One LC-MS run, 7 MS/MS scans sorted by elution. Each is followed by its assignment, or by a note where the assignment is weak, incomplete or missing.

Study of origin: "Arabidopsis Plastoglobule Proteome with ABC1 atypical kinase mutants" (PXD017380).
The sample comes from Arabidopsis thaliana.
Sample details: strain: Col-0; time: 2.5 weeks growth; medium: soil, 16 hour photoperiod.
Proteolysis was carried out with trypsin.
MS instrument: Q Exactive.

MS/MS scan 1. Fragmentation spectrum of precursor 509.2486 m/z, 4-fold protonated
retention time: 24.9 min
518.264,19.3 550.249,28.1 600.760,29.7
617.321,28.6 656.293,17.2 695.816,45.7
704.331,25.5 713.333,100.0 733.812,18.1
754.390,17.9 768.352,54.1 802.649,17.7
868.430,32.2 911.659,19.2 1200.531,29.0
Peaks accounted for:
713.333	y13(2+)
768.352	y14-H2O(2+)
868.430	y8
1200.531	y11
617.321	y5
550.249	y10(2+)
704.331	y13-H2O(2+)
518.264	y4
754.390	y6
656.293	y12-NH3(2+)
Top candidate: VMIHQPQTGC[+71.0371]GGHVEDVR (90%)
Precursor neutral mass: 2032.965 Da

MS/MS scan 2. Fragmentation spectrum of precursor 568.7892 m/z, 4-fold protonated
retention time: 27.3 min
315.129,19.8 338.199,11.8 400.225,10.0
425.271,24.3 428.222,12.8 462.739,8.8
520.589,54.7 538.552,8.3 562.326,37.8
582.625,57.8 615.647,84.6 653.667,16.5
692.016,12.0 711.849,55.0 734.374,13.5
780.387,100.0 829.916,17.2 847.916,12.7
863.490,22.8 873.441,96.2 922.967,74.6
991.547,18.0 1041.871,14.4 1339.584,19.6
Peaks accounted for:
780.387	y12(2+)
873.441	y14(2+)
615.647	y15(3+)
922.967	y15(2+)
582.625	y14(3+)
711.849	y11(2+)
520.589	y12(3+)
562.326	y4
863.490	y7
315.129	b4
991.547	y8
829.916	y13(2+)
734.374	y19(3+)
428.222	b5
338.199	y5(2+)
Top candidate: AGADIVSVHC[+71.0371]EQQSTIHLHR (90%)
Precursor neutral mass: 2271.128 Da

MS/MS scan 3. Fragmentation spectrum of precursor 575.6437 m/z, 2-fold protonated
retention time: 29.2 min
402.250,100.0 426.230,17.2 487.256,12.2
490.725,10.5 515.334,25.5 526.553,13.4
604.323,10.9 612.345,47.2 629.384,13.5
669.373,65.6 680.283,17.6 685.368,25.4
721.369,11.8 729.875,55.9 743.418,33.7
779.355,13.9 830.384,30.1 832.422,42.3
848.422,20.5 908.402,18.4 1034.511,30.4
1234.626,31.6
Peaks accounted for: no assignments
Top candidate: no peptide assigned
Precursor neutral mass: 1149.273 Da

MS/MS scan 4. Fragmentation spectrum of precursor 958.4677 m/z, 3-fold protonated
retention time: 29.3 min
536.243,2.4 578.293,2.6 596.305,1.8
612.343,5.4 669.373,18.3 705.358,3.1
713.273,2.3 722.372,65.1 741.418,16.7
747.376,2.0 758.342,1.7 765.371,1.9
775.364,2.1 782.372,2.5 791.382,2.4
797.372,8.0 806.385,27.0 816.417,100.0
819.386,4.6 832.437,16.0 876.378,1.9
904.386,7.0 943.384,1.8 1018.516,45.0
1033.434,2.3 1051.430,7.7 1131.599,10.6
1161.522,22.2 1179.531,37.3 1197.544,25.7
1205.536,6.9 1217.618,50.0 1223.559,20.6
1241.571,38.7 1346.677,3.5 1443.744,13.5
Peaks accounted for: no assignments
Top candidate: none found
Precursor neutral mass: 2872.381 Da

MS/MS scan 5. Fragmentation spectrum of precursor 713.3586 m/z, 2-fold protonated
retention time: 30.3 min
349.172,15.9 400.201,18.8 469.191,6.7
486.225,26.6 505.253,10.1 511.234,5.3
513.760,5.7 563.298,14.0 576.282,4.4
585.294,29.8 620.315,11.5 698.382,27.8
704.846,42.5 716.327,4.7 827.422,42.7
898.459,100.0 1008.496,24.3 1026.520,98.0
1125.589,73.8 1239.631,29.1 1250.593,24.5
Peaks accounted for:
898.459	y7
1026.520	y8
1125.589	y9
827.422	y6
704.846	parent-NH3(2+)
585.294	y4
1239.631	y10
698.382	y5
486.225	y3
400.201	b3
563.298	y9(2+)
620.315	y10(2+)
505.253	y8-NH3(2+)
513.760	y8(2+)
511.234	b4-NH3
Top candidate: WNVQAEIVHC[+71.0371]R (90%)
Precursor neutral mass: 1424.703 Da

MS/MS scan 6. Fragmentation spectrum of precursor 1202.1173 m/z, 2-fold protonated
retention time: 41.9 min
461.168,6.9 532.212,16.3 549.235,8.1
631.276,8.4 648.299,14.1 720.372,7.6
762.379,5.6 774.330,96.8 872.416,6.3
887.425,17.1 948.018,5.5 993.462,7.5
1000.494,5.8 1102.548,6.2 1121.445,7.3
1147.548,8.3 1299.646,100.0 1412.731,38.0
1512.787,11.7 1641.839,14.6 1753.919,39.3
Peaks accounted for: no assignments
Top candidate: no reliable match
Precursor neutral mass: 2402.220 Da

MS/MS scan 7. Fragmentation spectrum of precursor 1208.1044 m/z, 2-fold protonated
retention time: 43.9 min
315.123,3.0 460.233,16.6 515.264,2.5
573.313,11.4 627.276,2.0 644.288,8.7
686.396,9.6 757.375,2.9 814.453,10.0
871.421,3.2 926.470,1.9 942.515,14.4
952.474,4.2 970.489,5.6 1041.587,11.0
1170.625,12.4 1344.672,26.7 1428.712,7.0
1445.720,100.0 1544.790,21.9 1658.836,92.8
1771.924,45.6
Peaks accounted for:
1445.720	y12
1658.836	y14
1771.924	y15
1344.672	y11
1544.790	y13
460.233	y4
942.515	y8
1170.625	y10
573.313	y5
1041.587	y9
814.453	y7
686.396	y6
644.288	b6
970.489	b9
952.474	b9-H2O
871.421	b8
757.375	b7
Top candidate: DTLGQEINVTC[+71.0371]EVQQLLGNNR (90%)
From protein: ATP synthase subunit beta, chloroplastic (atpB, P19366)
Residues: 53-73
Precursor neutral mass: 2414.194 Da